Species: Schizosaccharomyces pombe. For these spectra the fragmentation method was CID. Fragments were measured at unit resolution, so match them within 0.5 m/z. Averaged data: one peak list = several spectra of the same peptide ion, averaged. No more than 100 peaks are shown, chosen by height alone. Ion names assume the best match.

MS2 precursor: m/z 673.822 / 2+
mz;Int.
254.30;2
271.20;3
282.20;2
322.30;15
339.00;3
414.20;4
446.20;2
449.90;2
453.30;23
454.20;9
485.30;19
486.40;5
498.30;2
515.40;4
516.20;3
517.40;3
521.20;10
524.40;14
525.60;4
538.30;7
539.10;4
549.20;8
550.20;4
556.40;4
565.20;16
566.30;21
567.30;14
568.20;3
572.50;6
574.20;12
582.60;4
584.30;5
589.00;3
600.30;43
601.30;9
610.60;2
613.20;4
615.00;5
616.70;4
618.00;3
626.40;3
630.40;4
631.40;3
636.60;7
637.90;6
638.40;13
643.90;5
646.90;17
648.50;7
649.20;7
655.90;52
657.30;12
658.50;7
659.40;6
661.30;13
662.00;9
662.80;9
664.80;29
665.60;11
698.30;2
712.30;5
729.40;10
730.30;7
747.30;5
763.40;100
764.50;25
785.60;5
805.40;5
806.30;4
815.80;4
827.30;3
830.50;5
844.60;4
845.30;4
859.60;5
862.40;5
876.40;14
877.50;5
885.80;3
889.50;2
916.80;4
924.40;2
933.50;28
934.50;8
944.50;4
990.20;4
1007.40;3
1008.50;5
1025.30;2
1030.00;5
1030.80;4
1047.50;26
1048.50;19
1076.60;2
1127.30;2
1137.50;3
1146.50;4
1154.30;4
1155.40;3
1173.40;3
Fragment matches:
282.20 → b3-H2O
322.30 → y2
414.20 → b4
453.30 → b5-H2O
485.30 → y3
486.40 → y3 isotope
524.40 → y8++
556.40 → a6
566.30 → b6-H2O
584.30 → b6
600.30 → y4
601.30 → y4 isotope
664.80 → prec-H2O++
729.40 → b7-H2O
763.40 → y5
764.50 → y5 isotope
862.40 → b8
876.40 → y6
877.50 → y6 isotope
933.50 → y7
934.50 → y7 isotope
1007.40 → b9-H2O
1008.50 → b9-NH3
1047.50 → y8
1048.50 → y8 isotope
Best hit: EAVNGLYDYFR
Reliability: 99%
Not ruled out: none
Molecular formula: C62H87N15O19; Monoisotopic mass: 1345.6303 Da; Explained intensity: 50%; Bond coverage: 7 of 10; Order not fixed by the main ion series: E1-V3, F10-R11